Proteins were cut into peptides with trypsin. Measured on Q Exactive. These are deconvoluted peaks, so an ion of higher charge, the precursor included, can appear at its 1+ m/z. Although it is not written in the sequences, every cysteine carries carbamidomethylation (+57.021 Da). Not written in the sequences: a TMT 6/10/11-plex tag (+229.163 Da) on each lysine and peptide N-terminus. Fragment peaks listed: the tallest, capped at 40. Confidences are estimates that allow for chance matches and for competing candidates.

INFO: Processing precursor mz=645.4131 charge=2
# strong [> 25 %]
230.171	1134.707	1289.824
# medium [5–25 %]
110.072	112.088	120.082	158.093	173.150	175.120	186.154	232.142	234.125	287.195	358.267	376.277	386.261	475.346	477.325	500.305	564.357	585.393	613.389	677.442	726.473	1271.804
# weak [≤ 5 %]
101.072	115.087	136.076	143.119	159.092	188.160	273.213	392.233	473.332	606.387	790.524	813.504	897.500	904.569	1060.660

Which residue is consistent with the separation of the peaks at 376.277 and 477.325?
That is a gap of 101.048, so it matches threonine (T) (residue mass 101.048).

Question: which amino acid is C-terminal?
K (lysine).

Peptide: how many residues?
Length: 8 residues.

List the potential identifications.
{"GVNIISTK": "almost certain, 99%"}

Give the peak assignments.
376.277	y(1)
477.325	y(2)
564.357	y(3)
677.442	y(4)
790.524	y(5)
904.569	y(6)
287.195	b(1)
386.261	b(2)
500.305	b(3)
613.389	b(4)
726.473	b(5)
813.504	b(6)
358.267	a(2)
585.393	a(4)
1289.824	prec
230.171	cleaved tag

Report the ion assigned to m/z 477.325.
That peak, m/z 477.325, is y(2): the last 2 residues (TK), charge 1+.

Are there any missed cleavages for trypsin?
No, none.

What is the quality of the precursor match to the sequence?
The theoretical m/z is 645.4133, which gives an error of -0.3 ppm.

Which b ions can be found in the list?
b1, b2, b3, b4, b5 and b6.